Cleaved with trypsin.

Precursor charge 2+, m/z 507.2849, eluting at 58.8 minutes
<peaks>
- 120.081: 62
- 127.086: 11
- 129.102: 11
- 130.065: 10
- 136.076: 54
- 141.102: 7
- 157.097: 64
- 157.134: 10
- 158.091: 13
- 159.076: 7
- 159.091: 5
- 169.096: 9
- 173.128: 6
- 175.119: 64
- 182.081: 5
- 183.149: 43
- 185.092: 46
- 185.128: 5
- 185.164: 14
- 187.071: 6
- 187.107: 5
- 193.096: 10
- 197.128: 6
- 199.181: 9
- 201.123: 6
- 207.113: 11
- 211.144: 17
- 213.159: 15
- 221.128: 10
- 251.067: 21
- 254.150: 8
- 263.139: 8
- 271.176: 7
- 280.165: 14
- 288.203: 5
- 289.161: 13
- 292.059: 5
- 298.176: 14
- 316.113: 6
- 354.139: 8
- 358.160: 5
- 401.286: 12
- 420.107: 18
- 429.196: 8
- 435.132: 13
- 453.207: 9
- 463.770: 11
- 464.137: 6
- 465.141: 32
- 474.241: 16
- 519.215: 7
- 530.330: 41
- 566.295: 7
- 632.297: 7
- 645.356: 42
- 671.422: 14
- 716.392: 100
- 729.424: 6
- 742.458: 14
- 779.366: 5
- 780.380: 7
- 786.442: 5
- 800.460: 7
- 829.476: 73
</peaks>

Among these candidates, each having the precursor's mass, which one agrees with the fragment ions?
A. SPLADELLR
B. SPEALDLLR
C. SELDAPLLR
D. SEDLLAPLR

Answer: A (SPLADELLR). Matched b and y fragment ions: 10 for A, 6 for B, 4 for C and 3 for D.

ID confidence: very high
Marked peaks:
mz,ion
175.119,y1
288.203,y2
401.286,y3
530.330,y4
645.356,y5
716.392,y6
829.476,y7
463.770,y8^2
185.092,b2
298.176,b3
158.091,y1-NH3
271.176,y2-NH3
280.165,b3-H2O
157.097,a2
157.134,LA-CO internal
159.076,AD-CO internal
183.149,PL-CO internal
185.128,LA internal
187.071,AD internal
211.144,PL internal
316.113,ADE internal
358.160,DEL internal
429.196,LADE internal